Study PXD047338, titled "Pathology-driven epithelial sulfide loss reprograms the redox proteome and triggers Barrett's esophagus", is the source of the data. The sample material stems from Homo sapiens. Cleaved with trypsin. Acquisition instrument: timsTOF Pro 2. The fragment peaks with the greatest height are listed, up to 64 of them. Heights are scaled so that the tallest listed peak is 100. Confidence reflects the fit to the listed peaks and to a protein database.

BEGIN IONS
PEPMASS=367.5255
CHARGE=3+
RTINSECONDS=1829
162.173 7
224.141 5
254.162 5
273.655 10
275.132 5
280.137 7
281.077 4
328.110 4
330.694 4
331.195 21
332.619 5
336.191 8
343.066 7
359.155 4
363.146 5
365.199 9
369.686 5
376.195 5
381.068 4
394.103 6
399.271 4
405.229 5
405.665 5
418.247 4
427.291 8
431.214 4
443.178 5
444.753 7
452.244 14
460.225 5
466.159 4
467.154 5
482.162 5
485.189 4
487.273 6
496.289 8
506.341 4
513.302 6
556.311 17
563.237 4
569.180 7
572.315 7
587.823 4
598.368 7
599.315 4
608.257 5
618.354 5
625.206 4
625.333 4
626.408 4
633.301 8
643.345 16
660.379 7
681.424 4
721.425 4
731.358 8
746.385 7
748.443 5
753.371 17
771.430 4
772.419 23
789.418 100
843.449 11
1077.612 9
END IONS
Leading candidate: (pyro)-QTVEDEKLR (toss-up)
Peak identities: y5 at 660.379 | y5^2 at 330.694 | y6 at 789.418 | y3-NH3 at 399.271 | y5-NH3 at 643.345